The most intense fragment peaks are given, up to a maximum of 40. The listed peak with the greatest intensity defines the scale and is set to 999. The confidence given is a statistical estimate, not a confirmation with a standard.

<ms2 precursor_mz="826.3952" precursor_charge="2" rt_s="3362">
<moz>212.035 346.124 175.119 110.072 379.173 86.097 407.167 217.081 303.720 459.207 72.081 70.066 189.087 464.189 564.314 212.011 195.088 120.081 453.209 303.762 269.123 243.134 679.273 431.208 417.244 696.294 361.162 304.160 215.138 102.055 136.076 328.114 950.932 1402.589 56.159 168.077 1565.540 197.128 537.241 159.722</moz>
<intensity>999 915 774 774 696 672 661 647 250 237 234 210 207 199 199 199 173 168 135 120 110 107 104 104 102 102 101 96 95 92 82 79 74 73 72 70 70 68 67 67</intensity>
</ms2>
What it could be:
1. SEEIIGDVIQDYDR, 90%
Cleavages seen: 6 of 13 | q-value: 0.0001 | Precursor neutral mass: 1650.776 Da | Residues the ladder does not order: S1-E2, I5-I9, Q10-D11, Y12-D13
Peak labels:
immonium V 72.081
immonium L/I 86.097
immonium E 102.055
immonium Y 136.076
y1 175.119
a2 189.087
int(EI-CO) 215.138
b2 217.081
int(EI) 243.134
b3-H2O 328.114
b3 346.124
y3 453.209
b4 459.207
y5-NH3 679.273
y5 696.294

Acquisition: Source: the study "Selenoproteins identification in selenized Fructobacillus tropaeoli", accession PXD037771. Species sampled: Fructobacillus tropaeoli. Experimental condition: strain: CRL 2034; material: cell-free extract; medium: MRSf; time: 24 h growth; extract: size-exclusion chromatography selenium peak fraction, trypsin digest. The protease used was trypsin. Measured on Q Exactive HF (HCD).